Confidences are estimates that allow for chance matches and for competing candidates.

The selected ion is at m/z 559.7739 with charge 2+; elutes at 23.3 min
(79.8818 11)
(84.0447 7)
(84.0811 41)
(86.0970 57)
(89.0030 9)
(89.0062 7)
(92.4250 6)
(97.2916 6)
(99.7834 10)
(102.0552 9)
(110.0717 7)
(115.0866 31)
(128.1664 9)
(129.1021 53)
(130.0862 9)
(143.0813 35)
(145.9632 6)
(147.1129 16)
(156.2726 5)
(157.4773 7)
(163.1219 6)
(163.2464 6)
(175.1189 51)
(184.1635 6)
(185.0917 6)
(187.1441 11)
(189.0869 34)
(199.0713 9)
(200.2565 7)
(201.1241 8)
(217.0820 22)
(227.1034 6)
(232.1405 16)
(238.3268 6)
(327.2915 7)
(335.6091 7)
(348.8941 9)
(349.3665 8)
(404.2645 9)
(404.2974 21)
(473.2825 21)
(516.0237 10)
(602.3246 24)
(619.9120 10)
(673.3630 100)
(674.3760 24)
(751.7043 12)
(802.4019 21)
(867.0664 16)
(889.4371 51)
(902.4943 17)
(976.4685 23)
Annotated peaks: 175.1189: y1; 232.1405: y2; 473.2825: y4; 602.3246: y5; 673.3630: y6; 802.4019: y7; 889.4371: y8; 976.4685: y9; 143.0813: b2; 115.0866: a2; 189.0869: internal SE-CO; 199.0713: internal SE-H2O; 217.0820: internal SE; 84.0447: Imm-E-H2O; 86.0970: Imm-L/I; 102.0552: Imm-E
Hits: {"AASSEAEQLGR": "99%"}
Modified residues: none; Error: -2.8 ppm; Share of listed intensity explained: 55%; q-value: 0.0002; Measured neutral mass: 1117.533 Da

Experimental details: The sample comes from Schistosoma mansoni. Protein cleavage by trypsin.